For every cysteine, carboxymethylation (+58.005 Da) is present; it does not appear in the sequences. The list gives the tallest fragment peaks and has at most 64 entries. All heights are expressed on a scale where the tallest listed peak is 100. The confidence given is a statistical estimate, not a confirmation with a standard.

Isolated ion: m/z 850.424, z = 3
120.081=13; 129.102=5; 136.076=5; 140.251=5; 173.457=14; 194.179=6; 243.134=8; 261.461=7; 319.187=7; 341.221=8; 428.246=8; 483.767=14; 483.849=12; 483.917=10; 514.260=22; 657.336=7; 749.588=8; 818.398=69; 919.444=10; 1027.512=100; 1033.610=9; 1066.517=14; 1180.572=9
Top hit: VLQQFAACFLETLPAQEEQTPK
Assignment confidence: 60%
Close rivals: something else 40%
Observed mass: 2548.250 Da
Peaks accounted for:
120.081 → F immonium
129.102 → y1-H2O
243.134 → int(LE)
341.221 → b3
514.260 → y9^2
919.444 → b8
1027.512 → y9
1066.517 → b9

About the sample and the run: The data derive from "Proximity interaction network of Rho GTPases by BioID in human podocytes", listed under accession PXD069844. The sample is from Homo sapiens. Sample details: material: immortalized podocytes, streptavidin pulldown; treatment: BioID bait Rac1; genotype: wild type. The protease used was trypsin. Data acquired on Orbitrap Fusion.